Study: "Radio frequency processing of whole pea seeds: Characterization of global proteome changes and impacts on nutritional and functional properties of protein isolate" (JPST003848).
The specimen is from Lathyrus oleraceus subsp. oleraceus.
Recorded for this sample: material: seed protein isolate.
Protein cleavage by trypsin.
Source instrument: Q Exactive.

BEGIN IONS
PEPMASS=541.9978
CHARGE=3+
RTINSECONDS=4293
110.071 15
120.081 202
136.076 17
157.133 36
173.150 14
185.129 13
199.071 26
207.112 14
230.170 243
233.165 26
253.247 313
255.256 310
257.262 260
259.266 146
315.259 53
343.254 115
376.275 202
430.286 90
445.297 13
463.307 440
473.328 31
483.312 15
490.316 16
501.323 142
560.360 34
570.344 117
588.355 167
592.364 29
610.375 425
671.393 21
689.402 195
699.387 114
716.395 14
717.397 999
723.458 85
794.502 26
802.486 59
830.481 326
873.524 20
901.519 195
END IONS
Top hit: (+229.16)-LSASELAIFSK(+229.16), high
Elemental formula: C69[13C]8H128N14[15N]2O21
Calculated monoisotopic mass: 1622.9649 Da
Explained intensity: 79%
Backbone bonds with an ion: 10 of 10
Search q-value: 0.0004
Protein: Subtilisin-like protease SBT1.3 (KIW84_065493, A0A9D5AAG4)
Protein positions: 655-665
Protein's organism: Pisum sativum
Order not shown by the fragments: none
Peak assignments:
* 120.081 = immonium F
* 157.133 = LA-CO internal
* 185.129 = LA internal
* 230.170 = intact tag
* 315.259 = a1
* 343.254 = b1
* 376.275 = y1
* 430.286 = b2
* 445.297 = y2-H2O
* 463.307 = y2
* 473.328 = a3
* 483.312 = b3-H2O
* 501.323 = b3
* 560.360 = a4
* 570.344 = b4-H2O
* 588.355 = b4
* 592.364 = y3-H2O
* 610.375 = y3
* 689.402 = a5
* 699.387 = b5-H2O
* 717.397 = b5
* 723.458 = y4
* 794.502 = y5
* 802.486 = a6
* 830.481 = b6
* 873.524 = a7
* 901.519 = b7